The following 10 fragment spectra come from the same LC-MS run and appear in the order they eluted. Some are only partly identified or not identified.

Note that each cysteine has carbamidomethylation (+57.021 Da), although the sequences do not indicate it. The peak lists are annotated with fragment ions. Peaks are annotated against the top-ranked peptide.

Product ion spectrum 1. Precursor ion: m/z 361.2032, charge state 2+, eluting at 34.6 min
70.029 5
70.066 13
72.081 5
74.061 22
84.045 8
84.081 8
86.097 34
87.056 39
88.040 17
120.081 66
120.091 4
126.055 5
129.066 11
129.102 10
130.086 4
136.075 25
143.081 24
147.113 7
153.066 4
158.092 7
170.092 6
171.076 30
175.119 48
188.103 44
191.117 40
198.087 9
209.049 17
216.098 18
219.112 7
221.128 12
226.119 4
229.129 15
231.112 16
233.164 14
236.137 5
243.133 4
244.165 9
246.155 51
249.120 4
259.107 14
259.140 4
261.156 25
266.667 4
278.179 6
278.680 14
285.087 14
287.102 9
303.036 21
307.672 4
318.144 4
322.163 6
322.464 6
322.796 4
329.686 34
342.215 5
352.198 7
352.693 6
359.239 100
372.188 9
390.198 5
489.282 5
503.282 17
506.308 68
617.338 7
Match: no peptide assigned

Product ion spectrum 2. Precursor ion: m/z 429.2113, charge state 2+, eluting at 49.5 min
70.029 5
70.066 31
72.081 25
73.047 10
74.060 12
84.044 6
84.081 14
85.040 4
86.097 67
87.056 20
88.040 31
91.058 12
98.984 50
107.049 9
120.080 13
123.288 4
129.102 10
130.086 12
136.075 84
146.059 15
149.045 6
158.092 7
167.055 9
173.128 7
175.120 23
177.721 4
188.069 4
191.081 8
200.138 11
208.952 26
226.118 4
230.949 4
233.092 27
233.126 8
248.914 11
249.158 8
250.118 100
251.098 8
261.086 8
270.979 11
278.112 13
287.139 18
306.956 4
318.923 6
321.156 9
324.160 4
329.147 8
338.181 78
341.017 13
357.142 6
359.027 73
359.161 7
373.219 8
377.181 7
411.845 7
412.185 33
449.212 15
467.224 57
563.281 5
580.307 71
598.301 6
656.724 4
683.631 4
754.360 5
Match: no peptide assigned

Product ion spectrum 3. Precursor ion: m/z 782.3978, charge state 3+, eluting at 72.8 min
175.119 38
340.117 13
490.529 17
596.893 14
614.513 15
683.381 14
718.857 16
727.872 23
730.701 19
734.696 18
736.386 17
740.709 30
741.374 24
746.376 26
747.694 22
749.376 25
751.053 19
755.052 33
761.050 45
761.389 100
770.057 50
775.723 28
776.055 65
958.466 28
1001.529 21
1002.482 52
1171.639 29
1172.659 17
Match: no confident match

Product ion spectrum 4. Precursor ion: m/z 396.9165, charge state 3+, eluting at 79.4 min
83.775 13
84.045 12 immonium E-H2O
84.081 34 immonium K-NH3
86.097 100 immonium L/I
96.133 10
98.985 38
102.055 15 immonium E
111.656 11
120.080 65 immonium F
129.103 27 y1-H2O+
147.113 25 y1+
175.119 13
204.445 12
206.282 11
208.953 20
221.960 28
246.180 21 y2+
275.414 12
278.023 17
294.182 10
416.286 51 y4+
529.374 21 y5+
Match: LKAAFEIGLVK (prob. 85%)

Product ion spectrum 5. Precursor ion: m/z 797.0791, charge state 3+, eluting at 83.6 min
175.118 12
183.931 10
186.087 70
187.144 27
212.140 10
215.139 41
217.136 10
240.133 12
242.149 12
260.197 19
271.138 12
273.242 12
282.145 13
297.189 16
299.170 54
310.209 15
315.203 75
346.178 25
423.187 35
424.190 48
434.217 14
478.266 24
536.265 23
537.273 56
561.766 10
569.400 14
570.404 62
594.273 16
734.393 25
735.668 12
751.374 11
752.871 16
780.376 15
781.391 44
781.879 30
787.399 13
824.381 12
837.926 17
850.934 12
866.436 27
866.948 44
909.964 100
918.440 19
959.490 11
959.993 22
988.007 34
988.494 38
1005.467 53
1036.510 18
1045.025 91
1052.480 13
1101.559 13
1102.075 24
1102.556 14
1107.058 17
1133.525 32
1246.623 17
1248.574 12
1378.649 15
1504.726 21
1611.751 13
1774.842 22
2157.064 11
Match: none found

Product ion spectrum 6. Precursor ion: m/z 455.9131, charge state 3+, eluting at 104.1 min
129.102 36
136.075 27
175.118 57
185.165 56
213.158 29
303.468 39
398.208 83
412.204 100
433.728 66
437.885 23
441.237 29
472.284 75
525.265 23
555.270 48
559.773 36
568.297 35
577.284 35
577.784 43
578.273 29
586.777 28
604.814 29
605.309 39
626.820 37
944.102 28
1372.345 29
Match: not identified

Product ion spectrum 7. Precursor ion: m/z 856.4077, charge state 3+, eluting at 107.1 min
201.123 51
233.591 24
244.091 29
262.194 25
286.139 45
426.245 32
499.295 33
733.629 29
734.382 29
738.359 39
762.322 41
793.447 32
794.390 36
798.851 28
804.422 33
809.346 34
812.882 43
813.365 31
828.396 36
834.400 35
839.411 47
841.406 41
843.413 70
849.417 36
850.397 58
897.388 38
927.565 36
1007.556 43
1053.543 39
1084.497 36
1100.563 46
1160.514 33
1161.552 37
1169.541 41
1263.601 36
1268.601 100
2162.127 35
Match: unidentified

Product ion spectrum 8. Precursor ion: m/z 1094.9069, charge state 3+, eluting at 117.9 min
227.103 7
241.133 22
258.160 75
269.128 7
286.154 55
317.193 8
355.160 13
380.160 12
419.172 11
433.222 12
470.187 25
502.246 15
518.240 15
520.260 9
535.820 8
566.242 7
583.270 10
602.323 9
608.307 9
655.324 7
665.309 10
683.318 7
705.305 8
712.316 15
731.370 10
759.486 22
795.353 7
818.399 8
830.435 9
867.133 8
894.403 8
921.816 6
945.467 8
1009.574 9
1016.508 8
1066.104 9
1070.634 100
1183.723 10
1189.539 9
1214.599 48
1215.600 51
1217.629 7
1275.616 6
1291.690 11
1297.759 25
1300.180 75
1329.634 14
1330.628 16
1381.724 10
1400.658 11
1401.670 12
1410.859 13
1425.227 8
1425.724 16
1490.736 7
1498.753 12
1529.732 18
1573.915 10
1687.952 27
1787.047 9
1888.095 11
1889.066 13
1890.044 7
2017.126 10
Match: no confident match

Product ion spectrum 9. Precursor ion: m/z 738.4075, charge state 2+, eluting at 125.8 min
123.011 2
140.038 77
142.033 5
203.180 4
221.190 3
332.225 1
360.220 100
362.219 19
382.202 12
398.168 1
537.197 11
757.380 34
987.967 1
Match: no peptide assigned

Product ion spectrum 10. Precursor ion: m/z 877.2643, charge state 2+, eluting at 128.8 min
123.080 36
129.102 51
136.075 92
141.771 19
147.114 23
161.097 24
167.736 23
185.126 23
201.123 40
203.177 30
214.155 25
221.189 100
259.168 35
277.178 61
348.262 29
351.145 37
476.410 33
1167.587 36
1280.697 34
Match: none found

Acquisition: Sample from Bacillus atrophaeus ATCC 9372. Sample details: strain: ATCC 9372; material: spores; extract: SDS-PAGE single band, trypsin digest. Cleaved with trypsin. Data acquired on Q Exactive HF.